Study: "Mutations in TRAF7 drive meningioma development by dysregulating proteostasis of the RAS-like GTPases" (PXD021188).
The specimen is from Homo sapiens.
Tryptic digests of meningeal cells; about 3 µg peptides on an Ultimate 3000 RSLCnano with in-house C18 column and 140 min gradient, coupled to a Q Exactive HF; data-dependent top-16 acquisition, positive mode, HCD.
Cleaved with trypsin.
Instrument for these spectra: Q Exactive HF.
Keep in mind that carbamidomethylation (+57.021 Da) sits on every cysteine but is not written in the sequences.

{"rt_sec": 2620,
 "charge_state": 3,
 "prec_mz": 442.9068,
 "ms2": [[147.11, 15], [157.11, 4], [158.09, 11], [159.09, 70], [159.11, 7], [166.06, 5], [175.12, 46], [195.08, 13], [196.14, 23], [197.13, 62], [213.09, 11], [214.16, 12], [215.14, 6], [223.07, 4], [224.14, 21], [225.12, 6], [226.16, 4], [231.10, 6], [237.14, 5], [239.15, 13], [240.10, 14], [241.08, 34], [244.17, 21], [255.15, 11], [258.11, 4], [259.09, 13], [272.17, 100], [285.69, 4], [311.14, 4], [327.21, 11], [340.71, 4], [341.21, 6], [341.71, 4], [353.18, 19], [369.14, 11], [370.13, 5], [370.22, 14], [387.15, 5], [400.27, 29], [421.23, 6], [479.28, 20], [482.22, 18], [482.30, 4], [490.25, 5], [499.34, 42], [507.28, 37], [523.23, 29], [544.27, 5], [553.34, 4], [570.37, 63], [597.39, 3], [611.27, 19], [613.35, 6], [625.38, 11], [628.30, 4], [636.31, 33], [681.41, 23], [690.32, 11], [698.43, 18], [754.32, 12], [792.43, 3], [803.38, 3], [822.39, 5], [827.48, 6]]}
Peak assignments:
147.11  y1
244.17  y2
400.27  y3
499.34  y4
570.37  y5
285.69  y5++
698.43  y6
827.48  y7
226.16  y2-H2O
681.41  y6-NH3
224.14  b2-H2O
225.12  b2-NH3
353.18  b3-H2O
482.22  b4-H2O
611.27  b5-H2O
214.16  a2
327.21  int(AVR)
369.14  int(EEQ-H2O)
387.15  int(EEQ)
Best match: QLEEEQAVRPK (confidence 0.99)
Modifications: none | Calculated monoisotopic mass: 1325.6939 Da | Error: +3.5 ppm | Share of listed intensity explained: 33% | Bond coverage: 7 of 10 | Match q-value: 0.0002 | Organism: Homo sapiens | Neutral mass: 1325.699 Da